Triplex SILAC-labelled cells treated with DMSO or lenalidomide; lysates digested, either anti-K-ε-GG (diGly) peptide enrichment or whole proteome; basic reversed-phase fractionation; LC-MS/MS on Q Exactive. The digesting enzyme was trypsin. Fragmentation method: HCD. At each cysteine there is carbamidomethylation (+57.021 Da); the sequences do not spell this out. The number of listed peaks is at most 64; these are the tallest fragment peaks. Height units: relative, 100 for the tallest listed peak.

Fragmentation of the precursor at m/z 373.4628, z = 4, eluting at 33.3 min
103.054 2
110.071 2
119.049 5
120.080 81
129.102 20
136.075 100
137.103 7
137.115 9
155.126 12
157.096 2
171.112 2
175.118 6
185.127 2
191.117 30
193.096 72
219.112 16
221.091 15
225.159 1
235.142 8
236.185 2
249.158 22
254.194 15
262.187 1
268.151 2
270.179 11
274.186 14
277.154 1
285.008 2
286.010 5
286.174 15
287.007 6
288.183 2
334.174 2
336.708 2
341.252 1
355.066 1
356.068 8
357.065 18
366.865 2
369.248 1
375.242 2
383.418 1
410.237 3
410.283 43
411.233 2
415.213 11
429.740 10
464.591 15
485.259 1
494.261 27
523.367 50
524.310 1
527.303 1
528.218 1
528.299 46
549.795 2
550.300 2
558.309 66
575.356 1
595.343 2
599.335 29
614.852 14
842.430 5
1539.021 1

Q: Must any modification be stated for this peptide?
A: None.

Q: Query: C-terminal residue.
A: Residue: arginine (R).

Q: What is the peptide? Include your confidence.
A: VYIKEGERLEVR, very high

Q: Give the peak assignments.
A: 175.118 -> y1; 274.186 -> y2; 336.708 -> y5^2; 429.740 -> y7^2; 494.261 -> y8^2; 558.309 -> y9^2; 614.852 -> y10^2; 410.237 -> y10^3; 464.591 -> y11^3; 485.259 -> y8-H2O^2; 549.795 -> y9-NH3^2; 235.142 -> a2; 136.075 -> Y immonium; 550.300 -> y9-NH3^2 13C

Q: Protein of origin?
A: Cytoplasmic FMR1-interacting protein 2 (CYFIP2, Q96F07), residues 1059 to 1070.

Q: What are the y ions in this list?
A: y1, y2, y5, y7, y8, y9, y10 and y11.

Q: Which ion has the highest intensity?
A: mz=136.075; ion=Y immonium; description=the immonium ion of tyrosine

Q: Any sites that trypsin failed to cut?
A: It contains 2, located after K4 and R8.